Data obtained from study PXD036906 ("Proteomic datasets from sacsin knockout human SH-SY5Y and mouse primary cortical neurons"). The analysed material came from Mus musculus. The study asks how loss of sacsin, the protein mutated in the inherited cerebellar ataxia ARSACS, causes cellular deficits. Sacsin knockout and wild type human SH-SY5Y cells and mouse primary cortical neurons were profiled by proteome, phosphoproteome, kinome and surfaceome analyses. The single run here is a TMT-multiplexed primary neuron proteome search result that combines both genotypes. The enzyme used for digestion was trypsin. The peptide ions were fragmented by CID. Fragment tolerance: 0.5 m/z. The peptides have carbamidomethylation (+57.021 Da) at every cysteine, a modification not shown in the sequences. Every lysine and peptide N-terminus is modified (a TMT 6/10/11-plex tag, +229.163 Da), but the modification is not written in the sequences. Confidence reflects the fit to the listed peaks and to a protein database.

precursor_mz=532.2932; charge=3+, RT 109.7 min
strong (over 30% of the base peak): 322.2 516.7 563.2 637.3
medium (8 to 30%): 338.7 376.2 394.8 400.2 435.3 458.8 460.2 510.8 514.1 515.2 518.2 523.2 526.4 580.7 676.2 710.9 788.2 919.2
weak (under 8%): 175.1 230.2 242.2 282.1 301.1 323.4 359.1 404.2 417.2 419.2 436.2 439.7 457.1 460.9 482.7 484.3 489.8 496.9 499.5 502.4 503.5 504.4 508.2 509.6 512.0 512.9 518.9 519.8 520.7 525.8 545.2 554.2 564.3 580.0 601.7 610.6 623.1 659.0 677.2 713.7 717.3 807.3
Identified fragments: 175.1 y1 +R, 322.2 y2 +F, 435.3 y3 +L, 563.2 y4 +Q, 676.2 y5 +L, 338.7 y5++, 807.3 y6 +M, 404.2 y6++, 439.7 y7++ +A, 504.4 y8++ +E, 457.1 b2 +NI, 717.3 b4 +ME, 788.2 b5 +A, 394.8 b5++, 919.2 b6 +M, 460.2 b6++, 516.7 b7++ +L, 580.7 b8++ +Q, 637.3 b9++ +L, 710.9 b10++ +F, 526.4 parent-H2O+++, 436.2 y3 iso1, 564.3 y4 iso1, 677.2 y5 iso1
Top candidate: NIMEAMLQLFR
Est. probability: 0.99
PTMs: only the fixed ones
Calculated monoisotopic mass: 1593.8574 Da
Precursor error: +0.2 ppm
Matched intensity: 66%
Source protein: Golgi-specific brefeldin A-resistance guanine nucleotide exchange factor 1 (Gbf1, Q6DFZ1)
Protein's organism: Mus musculus
Stretches of unproven order: N1-I2